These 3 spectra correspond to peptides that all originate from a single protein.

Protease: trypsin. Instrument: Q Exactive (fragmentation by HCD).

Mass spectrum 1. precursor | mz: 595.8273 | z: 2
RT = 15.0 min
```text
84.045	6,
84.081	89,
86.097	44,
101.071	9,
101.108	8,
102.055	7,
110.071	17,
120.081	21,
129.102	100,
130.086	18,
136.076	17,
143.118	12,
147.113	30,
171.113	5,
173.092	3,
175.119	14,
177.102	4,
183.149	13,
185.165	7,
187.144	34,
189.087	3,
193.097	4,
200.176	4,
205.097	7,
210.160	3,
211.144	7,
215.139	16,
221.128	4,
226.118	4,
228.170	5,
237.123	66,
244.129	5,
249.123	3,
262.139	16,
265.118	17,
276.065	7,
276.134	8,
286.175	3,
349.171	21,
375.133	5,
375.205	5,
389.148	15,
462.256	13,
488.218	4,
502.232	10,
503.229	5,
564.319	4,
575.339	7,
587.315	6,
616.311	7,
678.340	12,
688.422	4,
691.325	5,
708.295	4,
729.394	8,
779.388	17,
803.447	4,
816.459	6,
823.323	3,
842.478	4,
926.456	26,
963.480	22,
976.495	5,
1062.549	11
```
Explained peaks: 147.11 (y1); 262.14 (y2); 349.17 (y3); 462.26 (y4); 575.34 (y5); 688.42 (y6); 803.45 (y7); 963.48 (y8); 1062.55 (y9); 228.17 (b2); 503.23 (b4); 616.31 (b5); 729.39 (b6); 842.48 (b7); 129.10 (y1-H2O); 130.09 (y1-NH3); 244.13 (y2-H2O); 210.16 (b2-H2O); 211.14 (b2-NH3); 101.11 (a1); 200.18 (a2); 587.32 (precursor-NH3++); 375.13 (internal-VC[Carbamidomethyl]D); 389.15 (internal-C[Carbamidomethyl]DI); 488.22 (internal-VC[Carbamidomethyl]DI); 502.23 (internal-C[Carbamidomethyl]DII); 84.08 (imm K-NH3); 86.10 (imm L/I)
Leading candidate: KVC[Carbamidomethyl]DIILSDK
How sure: confident

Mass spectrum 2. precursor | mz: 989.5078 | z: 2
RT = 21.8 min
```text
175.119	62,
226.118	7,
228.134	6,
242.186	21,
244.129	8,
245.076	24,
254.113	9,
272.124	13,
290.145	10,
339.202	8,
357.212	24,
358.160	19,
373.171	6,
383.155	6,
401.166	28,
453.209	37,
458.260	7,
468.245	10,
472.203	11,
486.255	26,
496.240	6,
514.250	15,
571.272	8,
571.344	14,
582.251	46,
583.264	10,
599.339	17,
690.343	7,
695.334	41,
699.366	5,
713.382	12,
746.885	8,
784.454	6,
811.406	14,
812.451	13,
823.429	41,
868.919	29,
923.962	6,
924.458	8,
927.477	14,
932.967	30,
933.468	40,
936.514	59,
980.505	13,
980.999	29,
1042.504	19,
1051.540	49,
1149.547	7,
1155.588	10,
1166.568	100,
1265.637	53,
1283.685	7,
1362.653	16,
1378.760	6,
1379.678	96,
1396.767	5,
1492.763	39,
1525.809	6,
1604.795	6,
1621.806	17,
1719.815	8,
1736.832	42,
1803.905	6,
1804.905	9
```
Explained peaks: 175.12 (y1); 290.15 (y2); 453.21 (y3); 582.25 (y4); 695.33 (y5); 823.43 (y6); 936.51 (y7); 1051.54 (y8); 1166.57 (y9); 1265.64 (y10); 1379.68 (y11); 690.34 (y11++); 1492.76 (y12); 746.89 (y12++); 1621.81 (y13); 811.41 (y13++); 1736.83 (y14); 868.92 (y14++); 932.97 (y15++); 242.19 (b2); 357.21 (b3); 486.26 (b4); 599.34 (b5); 713.38 (b6); 812.45 (b7); 927.48 (b8); 1042.50 (b9); 1155.59 (b10); 1283.69 (b11); 1396.77 (b12); 1525.81 (b13); 1803.91 (b15); 1149.55 (y9-NH3); 1362.65 (y11-NH3); 1719.82 (y14-NH3); 923.96 (y15-H2O++); 924.46 (y15-NH3++); 339.20 (b3-H2O); 468.25 (b4-H2O); 1378.76 (b12-H2O); 458.26 (a4); 571.34 (a5); 784.45 (a7); 980.51 (precursor-H2O++); 981.00 (precursor-NH3++); 228.13 (internal-LN); 244.13 (internal-KD); 245.08 (internal-DE); 358.16 (internal-DEL); 373.17 (internal-KDE); 472.20 (internal-DELN); 933.47 (y15++ isotope); 1804.91 (b15 isotope)
Leading candidate: IKDELNVDDIKIEYDR
How sure: confident

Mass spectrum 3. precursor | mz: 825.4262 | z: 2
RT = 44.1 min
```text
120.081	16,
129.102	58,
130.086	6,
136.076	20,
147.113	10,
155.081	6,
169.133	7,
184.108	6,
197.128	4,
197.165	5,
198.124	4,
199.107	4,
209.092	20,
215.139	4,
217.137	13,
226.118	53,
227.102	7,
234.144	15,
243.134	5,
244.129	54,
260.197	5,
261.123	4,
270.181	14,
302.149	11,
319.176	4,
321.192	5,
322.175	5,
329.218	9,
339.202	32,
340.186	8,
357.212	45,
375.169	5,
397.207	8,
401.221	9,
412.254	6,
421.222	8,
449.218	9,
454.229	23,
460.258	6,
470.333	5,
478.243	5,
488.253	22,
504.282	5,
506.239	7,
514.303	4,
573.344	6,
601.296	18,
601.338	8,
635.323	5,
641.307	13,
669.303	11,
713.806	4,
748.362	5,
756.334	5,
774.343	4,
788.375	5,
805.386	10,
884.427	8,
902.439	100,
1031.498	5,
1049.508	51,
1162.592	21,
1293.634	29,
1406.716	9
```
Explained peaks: 147.11 (y1); 234.14 (y2); 397.21 (y3); 454.23 (y4); 601.30 (y5); 748.36 (y6); 805.39 (y7); 902.44 (y8); 1049.51 (y9); 1162.59 (y10); 1293.63 (y11); 1406.72 (y12); 244.13 (b2); 357.21 (b3); 488.25 (b4); 601.34 (b5); 129.10 (y1-H2O); 130.09 (y1-NH3); 884.43 (y8-H2O); 1031.50 (y9-H2O); 226.12 (b2-H2O); 227.10 (b2-NH3); 339.20 (b3-H2O); 340.19 (b3-NH3); 329.22 (a3); 460.26 (a4); 573.34 (a5); 155.08 (internal-PG); 302.15 (internal-FPG); 449.22 (internal-FPGF); 506.24 (internal-PGFFG); 669.30 (internal-PGFFGY); 120.08 (imm F); 136.08 (imm Y)
Leading candidate: DKIMIFPGFFGYSK
How sure: confident

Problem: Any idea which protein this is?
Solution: Aspartokinase (Cthe_1375, A3DF78, Acetivibrio thermocellus).

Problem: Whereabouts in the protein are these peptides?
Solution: KVCDIILSDK (19-28), DKIMIFPGFFGYSK (174-187), IKDELNVDDIKIEYDR (369-384).

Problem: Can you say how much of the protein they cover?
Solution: 9% coverage, from 40 of 449 residues.